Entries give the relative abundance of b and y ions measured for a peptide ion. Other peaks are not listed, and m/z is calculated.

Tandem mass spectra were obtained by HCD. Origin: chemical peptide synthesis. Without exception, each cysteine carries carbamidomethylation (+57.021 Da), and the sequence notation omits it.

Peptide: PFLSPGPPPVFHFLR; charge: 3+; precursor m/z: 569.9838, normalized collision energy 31
175.119: 6 (y(1))
218.139: 8 (y(3)(2+))
245.128: 68 (b(2))
286.669: 4 (y(4)(2+))
288.203: 3 (y(2))
358.213: 26 (b(3))
360.203: 4 (y(5)(2+))
435.271: 10 (y(3))
445.245: 20 (b(4))
458.264: 12 (y(7)(2+))
506.790: 48 (y(8)(2+))
542.297: 1 (b(5))
555.316: 100 (y(9)(2+))
572.330: 15 (y(4))
583.827: 26 (y(10)(2+))
599.319: 37 (b(6))
632.353: 61 (y(11)(2+))
675.870: 18 (y(12)(2+))
696.372: 4 (b(7))
719.399: 22 (y(5))
732.411: 1 (y(13)(2+))
793.424: 1 (b(8))
805.946: 1 (y(14)(2+))
818.467: 8 (y(6))
915.520: 75 (y(7))
989.545: 2 (b(10))
1012.573: 78 (y(8))
1109.625: 10 (y(9))
1166.647: 16 (y(10))
1263.700: 3 (y(11))

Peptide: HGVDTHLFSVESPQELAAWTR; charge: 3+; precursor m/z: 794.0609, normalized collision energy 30
175.119: 22 (y(1))
195.088: 17 (b(2))
276.167: 10 (y(2))
294.156: 5 (b(3))
324.148: 100 (b(6)(2+))
380.690: 80 (b(7)(2+))
409.183: 20 (b(4))
454.225: 45 (b(8)(2+))
462.246: 19 (y(3))
497.741: 64 (b(9)(2+))
510.231: 15 (b(5))
533.283: 41 (y(4))
536.283: 42 (y(9)(2+))
547.275: 8 (b(10)(2+))
579.799: 8 (y(10)(2+))
604.320: 44 (y(5))
611.796: 35 (b(11)(2+))
647.290: 42 (b(6))
655.312: 22 (b(12)(2+))
717.404: 37 (y(6))
760.374: 30 (b(7))
767.868: 7 (b(14)(2+))
832.389: 9 (b(15)(2+))
846.447: 42 (y(7))
907.442: 15 (b(8))
974.505: 18 (y(8))
986.500: 4 (y(17)(2+))
994.474: 9 (b(9))
1071.558: 81 (y(9))
1093.542: 9 (b(10))
1093.547: 9 (y(19)(2+))
1158.590: 39 (y(10))
1222.585: 11 (b(11))
1287.633: 35 (y(11))
1309.617: 12 (b(12))
1386.701: 7 (y(12))
1473.733: 13 (y(13))

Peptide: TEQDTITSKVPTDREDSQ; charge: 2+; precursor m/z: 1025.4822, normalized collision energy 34
147.076: 2 (y(1))
231.098: 11 (b(2))
234.108: 1 (y(2))
359.156: 9 (b(3))
474.183: 11 (b(4))
575.231: 16 (b(5))
634.279: 20 (y(5))
681.828: 2 (y(12)(2+))
688.315: 5 (b(6))
738.370: 1 (y(13)(2+))
749.306: 3 (y(6))
788.894: 4 (y(14)(2+))
789.362: 4 (b(7))
846.408: 1 (y(15)(2+))
850.354: 3 (y(7))
876.395: 2 (b(8))
908.932: 4 (b(16)(2+))
910.437: 2 (y(16)(2+))
947.406: 100 (y(8))
952.448: 1 (b(17)(2+))
974.958: 1 (y(17)(2+))
1004.490: 2 (b(9))
1046.475: 31 (y(9))
1103.558: 13 (b(10))
1174.570: 15 (y(10))
1261.602: 27 (y(11))
1362.650: 47 (y(12))
1416.685: 1 (b(13))
1475.734: 12 (y(13))
1576.781: 5 (y(14))
1691.808: 5 (y(15))
1819.867: 1 (y(16))